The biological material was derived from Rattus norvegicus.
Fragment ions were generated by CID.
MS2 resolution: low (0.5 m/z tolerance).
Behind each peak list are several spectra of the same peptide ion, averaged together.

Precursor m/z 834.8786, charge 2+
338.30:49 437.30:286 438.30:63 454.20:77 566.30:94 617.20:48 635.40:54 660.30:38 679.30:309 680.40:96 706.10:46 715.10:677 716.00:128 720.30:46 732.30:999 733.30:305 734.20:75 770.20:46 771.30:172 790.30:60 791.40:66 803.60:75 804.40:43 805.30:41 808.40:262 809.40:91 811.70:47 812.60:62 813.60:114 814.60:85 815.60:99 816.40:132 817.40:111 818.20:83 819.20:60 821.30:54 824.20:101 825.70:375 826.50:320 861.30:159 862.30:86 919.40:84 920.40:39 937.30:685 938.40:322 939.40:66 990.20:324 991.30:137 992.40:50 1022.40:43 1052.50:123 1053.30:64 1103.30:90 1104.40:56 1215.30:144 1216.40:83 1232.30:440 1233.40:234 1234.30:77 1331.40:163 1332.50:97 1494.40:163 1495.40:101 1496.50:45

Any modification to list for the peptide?
Reportable modification: yes; cyclisation to pyroglutamate on E1.

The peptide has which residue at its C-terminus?
That is arginine (R).

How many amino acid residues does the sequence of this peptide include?
Number of residues: 13.

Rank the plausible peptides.
  E(pyro)EGRYDEEIEVYR	0.99

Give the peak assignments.
y(2): 338.30
y(3): 437.30
y(3)+i: 438.30
b(4): 454.20
y(4): 566.30
b(5): 617.20
y(5): 679.30
y(5)+i: 680.40
y(11)^2 or b(6)-NH3: 715.10
b(6): 732.30
b(6)+i: 733.30
y(12)-H2O^2: 770.20
y(6)-H2O: 790.30
y(6)-NH3: 791.40
y(6): 808.40
y(6)+i: 809.40
precursor-H2O^2: 825.70
b(7): 861.30
b(7)+i: 862.30
y(7)-H2O: 919.40
y(7): 937.30
y(7)+i: 938.40
b(8): 990.20
b(8)+i: 991.30
y(8): 1052.50
y(8)+i: 1053.30
b(9): 1103.30
b(9)+i: 1104.40
y(9) or b(10)-NH3: 1215.30
b(10): 1232.30
b(10)+i: 1233.40
b(11): 1331.40
b(11)+i: 1332.50
b(12): 1494.40
b(12)+i: 1495.40